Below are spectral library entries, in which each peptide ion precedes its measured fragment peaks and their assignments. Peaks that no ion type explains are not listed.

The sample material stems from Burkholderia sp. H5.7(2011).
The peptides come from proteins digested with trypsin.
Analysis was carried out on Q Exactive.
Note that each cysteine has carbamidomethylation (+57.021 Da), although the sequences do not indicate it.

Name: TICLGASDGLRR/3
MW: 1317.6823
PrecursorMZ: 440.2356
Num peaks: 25
112.0872 3 imm(R-NH3)
133.0433 14 imm(C(cam))
175.1193 24 y1
187.1444 100 a2
215.1392 11 b2
246.1274 33 int IC-CO
251.1689 25 y4^2+
274.1221 9 int IC
308.6801 7 y5^2+
331.1448 9 int CLG
352.1958 4 y6^2+
375.1707 3 b3
387.7149 3 y7^2+
416.2213 30 y8^2+
472.7673 23 y9^2+
484.3012 3 y4-NH3
501.3264 13 y4
543.7780 5 y10-H2O^2+
544.2732 8 y10-NH3^2+
552.7833 73 y10^2+
599.3270 3 y5-NH3
686.3652 5 y6-NH3
813.4322 5 y8-H2O
814.4197 10 y8-NH3
831.4402 3 y8
Match probability: 99%

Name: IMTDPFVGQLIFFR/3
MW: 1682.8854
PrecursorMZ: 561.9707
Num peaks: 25
120.0815 53 imm(F)
175.1189 18 y1
186.0871 24 int GQ
217.1362 62 a2
245.1297 40 b2
299.1715 5 int GQL
305.1590 4 y2-NH3
322.1879 15 y2
344.1963 16 int PFV
360.1567 5 int DPF
452.2244 4 y3-NH3
461.2065 20 b4
469.2557 57 y3
529.2798 5 int PFVGQ
558.2585 20 b5
582.3405 100 y4
687.3243 5 b6-H2O
695.4222 60 y5
705.3287 37 b6
804.3918 8 b7
823.4777 16 y6
863.4747 8 y7-NH3
880.5078 79 y7
979.5682 25 y8
989.4633 7 b9
Match probability: 99%

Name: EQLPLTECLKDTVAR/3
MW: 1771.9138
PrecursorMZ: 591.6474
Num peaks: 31
173.1287 5 int TV-CO
175.1191 20 y1
183.1494 34 int LP-CO
187.1446 5 int LT-CO
197.1287 5 int LT-H2O
201.1238 6 int TV
211.1442 19 int LP
215.1387 7 int LT
240.0983 52 b2-H2O
258.1089 41 b2
312.1922 8 int PLT
353.1811 10 b3-H2O
441.2363 4 int PLTE
446.2732 16 y4
468.2514 25 y12^3+
481.7586 11 y8^2+
546.2814 8 y9^2+
561.3004 19 y5
596.8040 51 y10^2+
601.2659 5 int PLTEC
644.3474 7 y11-H2O^2+
653.3464 28 y11^2+
689.3967 18 y6
692.8681 17 y12-H2O^2+
701.8733 100 y12^2+
758.4150 16 y13^2+
802.4851 13 y7
962.5100 16 y8
1091.5503 14 y9
1192.6050 21 y10
1305.6746 4 y11
Match probability: 99%

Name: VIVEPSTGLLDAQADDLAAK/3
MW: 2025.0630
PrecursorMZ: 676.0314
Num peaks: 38
143.1183 10 int GL-CO
147.1130 23 y1
157.1341 13 int LA-CO
159.0767 21 int TG
171.1135 12 int GL
185.0928 13 int PS
185.1285 11 int LA
185.1652 100 a2
187.0715 18 int DA
200.1036 21 int AQ
201.1237 24 y2-NH3
213.1600 88 b2
218.1503 32 y2
229.1189 55 int VE
289.1888 28 y3
300.1554 25 int LDA
312.2292 20 b3
315.1311 10 int DAQ
342.2036 13 int IVE
343.1611 11 int PSTG
402.2729 27 y4
407.2109 10 y8-H2O^2+
415.1807 15 int EPST
441.2727 18 b4
456.2471 23 int PSTGL
517.2998 25 y5
569.3347 16 int PSTGLL
632.3273 45 y6
703.3636 96 y7
783.4280 47 b8
793.4065 15 y16^2+
814.3978 39 y8-NH3
831.4232 42 y8
896.5116 36 b9
902.4599 43 y9
1000.4648 11 y10-NH3
1017.4875 73 y10
1130.5740 25 y11
Match probability: 99%